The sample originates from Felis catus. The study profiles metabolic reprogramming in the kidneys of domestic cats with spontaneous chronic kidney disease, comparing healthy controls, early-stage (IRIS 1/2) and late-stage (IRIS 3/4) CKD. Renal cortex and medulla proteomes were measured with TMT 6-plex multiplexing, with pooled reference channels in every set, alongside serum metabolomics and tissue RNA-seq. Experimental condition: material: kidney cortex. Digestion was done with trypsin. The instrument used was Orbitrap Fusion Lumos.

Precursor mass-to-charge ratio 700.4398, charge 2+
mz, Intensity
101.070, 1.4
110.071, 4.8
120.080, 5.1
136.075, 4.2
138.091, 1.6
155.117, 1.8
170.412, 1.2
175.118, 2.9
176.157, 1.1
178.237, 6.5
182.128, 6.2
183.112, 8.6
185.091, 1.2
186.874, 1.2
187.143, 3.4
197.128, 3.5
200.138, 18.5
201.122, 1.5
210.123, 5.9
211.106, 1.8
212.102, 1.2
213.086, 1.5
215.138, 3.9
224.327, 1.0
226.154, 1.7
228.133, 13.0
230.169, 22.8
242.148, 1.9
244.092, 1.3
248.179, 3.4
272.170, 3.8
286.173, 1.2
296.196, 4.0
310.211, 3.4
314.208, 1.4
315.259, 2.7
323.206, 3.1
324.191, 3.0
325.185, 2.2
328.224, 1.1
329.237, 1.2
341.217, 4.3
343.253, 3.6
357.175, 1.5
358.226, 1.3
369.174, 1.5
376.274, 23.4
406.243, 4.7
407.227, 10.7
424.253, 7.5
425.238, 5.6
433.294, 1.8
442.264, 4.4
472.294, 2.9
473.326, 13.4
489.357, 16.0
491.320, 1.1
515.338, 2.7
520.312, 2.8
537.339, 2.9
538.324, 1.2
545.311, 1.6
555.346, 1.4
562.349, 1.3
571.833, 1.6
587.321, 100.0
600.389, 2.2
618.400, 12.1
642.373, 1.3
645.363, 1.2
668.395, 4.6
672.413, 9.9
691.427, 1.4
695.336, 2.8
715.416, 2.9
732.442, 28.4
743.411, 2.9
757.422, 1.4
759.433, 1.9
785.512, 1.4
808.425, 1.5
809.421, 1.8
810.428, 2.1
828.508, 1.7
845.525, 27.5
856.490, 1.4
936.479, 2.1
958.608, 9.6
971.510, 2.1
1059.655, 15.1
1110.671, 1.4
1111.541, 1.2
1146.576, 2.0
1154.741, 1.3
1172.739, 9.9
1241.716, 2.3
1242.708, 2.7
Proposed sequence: QVITLLNELK(+229.16), probability 0.99
Monoisotopic mass: 1398.8649 Da; Precursor error: +0.1 ppm; Explained intensity: 50%; Bonds covered: 8 of 9; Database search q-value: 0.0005; From protein: Acetyl-CoA acyltransferase 1 (ACAA1, A0ABI7WP67); Protein positions: 388-397; Organism: Felis catus; Measured neutral mass: 1398.865 Da; Order not shown by the fragments: Q1-V2
Assigned peaks:
ion	m/z
a1	101.070
internal-IT-CO	187.143
internal-IT-H2O	197.128
a2	200.138
b2-H2O	210.123
b2-NH3	211.106
internal-IT	215.138
b2	228.133
intact tag	230.169
internal-NE	244.092
internal-VIT-H2O	296.196
internal-ITL-H2O	310.211
internal-VIT	314.208
b3-H2O	323.206
b3-NH3	324.191
internal-ITL	328.224
b3	341.217
internal-LNE	357.175
y1	376.274
b4-H2O	424.253
b4-NH3	425.238
b4	442.264
y2	489.357
b5-H2O	537.339
b5-NH3	538.324
b5	555.346
y3-H2O	600.389
y3	618.400
parent-H2O(2+)	691.427
y4-NH3	715.416
y4	732.442
y5	845.525
y6	958.608
y7	1059.655
y8	1172.739